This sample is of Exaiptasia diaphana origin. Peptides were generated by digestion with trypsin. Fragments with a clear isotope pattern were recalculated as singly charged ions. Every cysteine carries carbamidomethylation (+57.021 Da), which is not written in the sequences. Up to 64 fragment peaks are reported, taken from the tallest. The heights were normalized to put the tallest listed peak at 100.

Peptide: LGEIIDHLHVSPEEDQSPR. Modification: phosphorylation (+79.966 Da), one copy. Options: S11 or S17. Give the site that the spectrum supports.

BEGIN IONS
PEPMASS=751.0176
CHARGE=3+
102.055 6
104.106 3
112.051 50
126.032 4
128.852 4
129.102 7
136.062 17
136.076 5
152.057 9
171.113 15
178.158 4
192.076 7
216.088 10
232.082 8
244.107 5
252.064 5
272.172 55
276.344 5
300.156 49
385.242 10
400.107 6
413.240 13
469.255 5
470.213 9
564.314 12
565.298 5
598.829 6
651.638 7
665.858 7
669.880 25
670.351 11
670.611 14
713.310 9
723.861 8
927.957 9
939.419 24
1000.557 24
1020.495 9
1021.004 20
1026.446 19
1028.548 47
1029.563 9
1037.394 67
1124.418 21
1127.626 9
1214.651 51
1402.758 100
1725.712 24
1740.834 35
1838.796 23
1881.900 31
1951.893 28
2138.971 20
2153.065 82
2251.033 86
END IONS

It is on S17, making the peptide LGEIIDHLHVSPEEDQS(+79.97)PR. For y8 at 1037.394 and b11 at 1214.651, S17 gives a match and placement on S11 gives none.

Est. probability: 99%
Marked peaks: 2251.033 is p, 1037.394 is y8, 272.172 is y2, 1214.651 is b11, 300.156 is b3, 1028.548 is b9, 1740.834 is y15-H3PO4, 1881.900 is b17-H3PO4, 1951.893 is y16, 1725.712 is y14, 1000.557 is a9, 939.419 is y8-H3PO4, 1838.796 is y15, 1124.418 is y9, 1021.004 is y18-H3PO4 2+ M+1, 1026.446 is y9-H3PO4, 171.113 is b2, 413.240 is b4, 564.314 is b10 2+, 385.242 is a4, 1127.626 is b10, 470.213 is y8-H3PO4 2+, 1020.495 is y18-H3PO4 2+, 598.829 is b11-H2O 2+, 102.055 is Imm-E, 469.255 is y4-H3PO4